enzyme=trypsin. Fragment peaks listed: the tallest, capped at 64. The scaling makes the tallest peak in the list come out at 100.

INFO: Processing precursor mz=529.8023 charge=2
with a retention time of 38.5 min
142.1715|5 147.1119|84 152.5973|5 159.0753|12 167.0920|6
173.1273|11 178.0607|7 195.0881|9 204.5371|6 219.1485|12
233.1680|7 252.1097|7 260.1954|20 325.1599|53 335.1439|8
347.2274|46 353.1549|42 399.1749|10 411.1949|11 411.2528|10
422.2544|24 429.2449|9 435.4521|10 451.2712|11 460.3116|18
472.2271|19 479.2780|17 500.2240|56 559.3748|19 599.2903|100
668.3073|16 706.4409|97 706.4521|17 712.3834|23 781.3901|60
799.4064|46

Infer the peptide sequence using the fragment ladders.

The precursor is at m/z 529.8023, its charge is 2+, and its neutral mass is 1057.590 Da.

With water plus a proton (19.018) as the starting point, the y ladder from the C-terminus reads:
y1 147.1119: +128.0941 = K
y2 260.1954: +113.0835 = L/I
y3 347.2274: +87.0320 = S
y4 460.3116: +113.0842 = L/I
y5 559.3748: +99.0632 = V
y6 706.4521: +147.0773 = F
Remainder from the last y ion to MH+: 352.15 = a gap that this step does not resolve

From a start of one proton (1.007), the b ions read from the N-terminal end:
b2 159.0753: +158.0680 = possibly A + S, or G + T (order not shown)
b4 353.1549: +194.0796 = possibly G + H (order not shown)
b5 500.2240: +147.0691 = F
b6 599.2903: +99.0663 = V
b7 712.3834: +113.0931 = L/I
b8 799.4064: +87.0230 = S
From the last b ion up to MH+ less water: 241.18 = possibly K + L/I (order not shown)

Reading, N- to C-terminus: [158.0680][194.0796]FVLSLK (unresolved stretches are given as masses). L = Leu or Ile.

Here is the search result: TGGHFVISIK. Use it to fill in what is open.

158.0680: TG, 158.069 by calculation
194.0796: GH, 194.080 by calculation
The whole peptide comes to 1057.592 Da, against 1057.590 measured.

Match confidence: 99%
Assignments: 147.11 (y1); 159.08 (b2); 167.09 (GH-CO internal); 195.09 (GH internal); 252.11 (GGH internal); 260.20 (y2); 325.16 (a4); 335.14 (b4-H2O); 347.23 (y3); 353.15 (b4); 399.17 (GGHF internal); 422.25 (y7 2+); 460.31 (y4); 472.23 (a5); 479.28 (y9 2+); 500.22 (b5); 559.37 (y5); 599.29 (b6); 706.45 (y6); 712.38 (b7); 781.39 (b8-H2O); 799.41 (b8)